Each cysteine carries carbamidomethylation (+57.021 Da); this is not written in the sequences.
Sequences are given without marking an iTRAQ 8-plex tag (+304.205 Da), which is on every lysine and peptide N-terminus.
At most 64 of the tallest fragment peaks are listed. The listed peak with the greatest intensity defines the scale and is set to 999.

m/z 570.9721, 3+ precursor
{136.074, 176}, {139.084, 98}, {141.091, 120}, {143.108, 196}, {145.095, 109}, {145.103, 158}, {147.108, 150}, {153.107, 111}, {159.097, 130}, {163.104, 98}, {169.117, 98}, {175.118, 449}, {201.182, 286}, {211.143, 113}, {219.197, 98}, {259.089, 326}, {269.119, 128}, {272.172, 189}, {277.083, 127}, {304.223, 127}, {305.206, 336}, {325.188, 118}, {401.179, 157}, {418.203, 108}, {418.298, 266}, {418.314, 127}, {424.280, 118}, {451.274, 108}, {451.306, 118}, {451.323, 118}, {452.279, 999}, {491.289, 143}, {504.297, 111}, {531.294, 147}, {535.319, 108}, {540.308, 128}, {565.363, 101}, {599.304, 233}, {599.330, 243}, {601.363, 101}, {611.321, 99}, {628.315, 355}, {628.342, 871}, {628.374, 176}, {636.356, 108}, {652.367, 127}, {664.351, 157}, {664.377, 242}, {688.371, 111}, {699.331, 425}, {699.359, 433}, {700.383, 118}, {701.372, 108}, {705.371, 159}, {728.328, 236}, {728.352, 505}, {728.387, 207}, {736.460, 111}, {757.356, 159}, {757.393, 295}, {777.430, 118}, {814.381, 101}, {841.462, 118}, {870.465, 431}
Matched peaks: 452.279 [b1], 628.342 [y5], 728.352 [b3], 175.118 [y1], 870.465 [y7], 757.393 [y6], 401.179 [y3-NH3], 531.294 [y4], 325.188 [internal PLN], 424.280 [a1], 418.203 [y3], 535.319 [b2-CH4SO], 611.321 [y5-NH3]
Top candidate: FM(ox)ELLEPLNER
Probability: 0.99
Modifications: oxidation on M2; Molecular formula: C69[13C]7H123N18[15N]O23S; Precursor error: -1.2 ppm; Matched intensity: 34%; Precursor neutral mass: 1709.894 Da; Residues whose order the peaks leave open: M2-E3, N9-E10

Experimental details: The specimen is from Felis catus. The sample: time: 7 days post-infection. The peptides result from digestion with trypsin. Run on TripleTOF 5600.